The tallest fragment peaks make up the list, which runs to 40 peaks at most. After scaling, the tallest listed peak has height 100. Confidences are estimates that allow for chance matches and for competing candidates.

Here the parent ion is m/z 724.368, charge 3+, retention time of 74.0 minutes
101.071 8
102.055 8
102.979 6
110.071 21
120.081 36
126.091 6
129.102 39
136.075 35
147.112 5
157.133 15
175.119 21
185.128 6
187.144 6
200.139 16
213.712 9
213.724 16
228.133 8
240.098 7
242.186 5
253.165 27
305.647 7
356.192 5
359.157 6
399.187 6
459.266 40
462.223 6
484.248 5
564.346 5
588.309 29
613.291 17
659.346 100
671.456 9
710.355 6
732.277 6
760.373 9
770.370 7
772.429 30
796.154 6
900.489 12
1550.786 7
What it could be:
  NLQQEISDLTEQIAEGGK[Acetyl]R - 99%
Modifications: acetylation on K18
Calculated mass: 2170.0866 Da
Intensity explained: 54%
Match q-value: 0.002
Observed mass: 2170.082 Da
Residues the ladder does not order: N1-L2, I6-E11, G16-K18
Fragment ions: {"imm Q": 101.071, "imm E": 102.055, "imm K(ac)-NH3": 126.091, "internal IA-CO": 157.133, "y1": 175.119, "internal IA": 185.128, "a2": 200.139, "b2": 228.133, "b3": 356.192, "internal TEQ": 359.157, "y4": 459.266, "b4": 484.248, "y5": 588.309, "b5": 613.291, "y6": 659.346, "y7": 772.429, "y8": 900.489}

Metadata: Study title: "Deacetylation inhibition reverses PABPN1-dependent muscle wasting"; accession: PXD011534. The sample under study is from Mus musculus. Sample conditions: genotype: PABPN1 knockdown (shRNA); extract: acetyl-lysine peptide enrichment. Peptides were generated by digestion with trypsin. Instrument | Q Exactive.